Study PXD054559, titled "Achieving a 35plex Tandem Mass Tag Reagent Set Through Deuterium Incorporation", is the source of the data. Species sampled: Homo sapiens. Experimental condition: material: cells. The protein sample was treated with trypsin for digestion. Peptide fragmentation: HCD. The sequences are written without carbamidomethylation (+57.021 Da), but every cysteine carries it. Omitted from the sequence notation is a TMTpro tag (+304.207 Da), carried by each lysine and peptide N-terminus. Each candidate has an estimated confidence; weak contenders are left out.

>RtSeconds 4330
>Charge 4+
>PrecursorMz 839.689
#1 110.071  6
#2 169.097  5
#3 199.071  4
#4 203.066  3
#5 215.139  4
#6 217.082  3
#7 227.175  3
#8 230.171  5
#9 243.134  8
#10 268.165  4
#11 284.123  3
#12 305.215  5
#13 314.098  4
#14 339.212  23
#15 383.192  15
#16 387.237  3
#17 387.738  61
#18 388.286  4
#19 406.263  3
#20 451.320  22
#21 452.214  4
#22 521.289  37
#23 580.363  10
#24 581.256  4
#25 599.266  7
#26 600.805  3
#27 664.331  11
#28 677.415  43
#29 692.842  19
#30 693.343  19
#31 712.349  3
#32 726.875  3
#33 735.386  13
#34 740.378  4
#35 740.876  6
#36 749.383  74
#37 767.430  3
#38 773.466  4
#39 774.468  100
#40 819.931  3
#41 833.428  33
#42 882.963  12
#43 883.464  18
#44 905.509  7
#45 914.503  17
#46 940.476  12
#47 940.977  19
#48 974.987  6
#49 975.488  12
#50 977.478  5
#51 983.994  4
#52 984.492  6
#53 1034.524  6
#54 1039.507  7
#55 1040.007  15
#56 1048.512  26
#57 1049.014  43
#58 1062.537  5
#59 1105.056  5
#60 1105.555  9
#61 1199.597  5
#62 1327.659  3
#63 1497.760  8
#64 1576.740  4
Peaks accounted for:
immonium H	110.071
int(PA)	169.097
int(SE-18)	199.071
int(DS)	203.066
int(EI-28)	215.139
int(SE)	217.082
int(IL)	227.175
int(EI)	243.134
int(GLP)	268.165
cleaved tag	305.215
y3^2	339.212
int(PAVD)	383.192
y4^2	387.738
b1	406.263
y1	451.320
b2	521.289
y2	580.363
int(PAVDSE)	599.266
b10^2	664.331
y3	677.415
b11^2	692.842
b11^2+i	693.343
b12-18^2	740.378
b12-17^2	740.876
b12^2	749.383
y4	774.468
b14^2	833.428
b15^2	882.963
b15^2+i	883.464
y5	905.509
b16^2	940.476
b16^2+i	940.977
b17-18^2	974.987
b17-17^2	975.488
b17^2	983.994
b17^2+i	984.492
b18-18^2	1039.507
b18-17^2	1040.007
b18^2	1048.512
b18^2+i	1049.014
b8	1062.537
b19^2	1105.056
b19^2+i	1105.555
b9	1199.597
b10	1327.659
b12	1497.760
Ranking: {"TDPGTATNHQGLPAVDSEILEMPPEK": "high, 99%"}
Theoretical neutral mass: 3354.7263 Da
Share of listed intensity explained: 89%
Backbone bonds with an ion: 18 of 25
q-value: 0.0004
Residues whose order the peaks leave open: P3-N8, P13-A14, L20-E21